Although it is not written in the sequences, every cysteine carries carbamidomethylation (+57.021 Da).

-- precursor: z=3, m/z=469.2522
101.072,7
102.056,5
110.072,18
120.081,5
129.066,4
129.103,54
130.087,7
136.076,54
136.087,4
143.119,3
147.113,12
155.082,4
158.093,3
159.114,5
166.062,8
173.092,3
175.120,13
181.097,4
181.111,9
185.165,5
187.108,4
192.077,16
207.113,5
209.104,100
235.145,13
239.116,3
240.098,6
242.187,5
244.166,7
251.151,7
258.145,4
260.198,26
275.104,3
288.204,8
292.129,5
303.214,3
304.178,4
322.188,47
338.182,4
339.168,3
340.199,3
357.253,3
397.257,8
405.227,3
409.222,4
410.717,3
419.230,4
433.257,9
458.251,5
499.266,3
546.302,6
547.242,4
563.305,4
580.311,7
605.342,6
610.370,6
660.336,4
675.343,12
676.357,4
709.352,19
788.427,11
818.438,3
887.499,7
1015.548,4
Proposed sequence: VYQQVIENERK
Est. probability: 99%
Not ruled out: none close
Modifications: none | Chemical formula: C61H100N18O20 | Monoisotopic mass: 1404.7361 Da | Error: -1.0 ppm | Cleavages seen: 7 of 10 | Neutral mass: 1404.735 Da
Ions assigned: 147.113 (y(1)), 303.214 (y(2)), 546.302 (y(4)), 675.343 (y(5)), 788.427 (y(6)), 887.499 (y(7)), 1015.548 (y(8)), 129.103 (y(1)-H2O), 130.087 (y(1)-NH3), 563.305 (y(9)-H2O++), 235.145 (a(2)), 101.072 (imm Q), 102.056 (imm E), 136.076 (imm Y)

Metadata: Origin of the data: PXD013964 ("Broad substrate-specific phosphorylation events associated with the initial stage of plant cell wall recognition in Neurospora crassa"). The sample analysed here came from Neurospora crassa. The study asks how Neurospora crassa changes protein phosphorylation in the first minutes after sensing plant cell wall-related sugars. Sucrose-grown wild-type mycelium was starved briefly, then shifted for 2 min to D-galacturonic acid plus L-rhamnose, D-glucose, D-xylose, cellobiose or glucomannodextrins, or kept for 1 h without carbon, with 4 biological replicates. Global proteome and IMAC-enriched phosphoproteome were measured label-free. The sample: strain: FGSC 2489; genotype: wild type; medium: Vogel's salts, pre-grown on 2% sucrose; treatment: D-xylose; dose: 2 mM; time: 2 minute. enzyme=trypsin. Acquisition instrument: Q Exactive.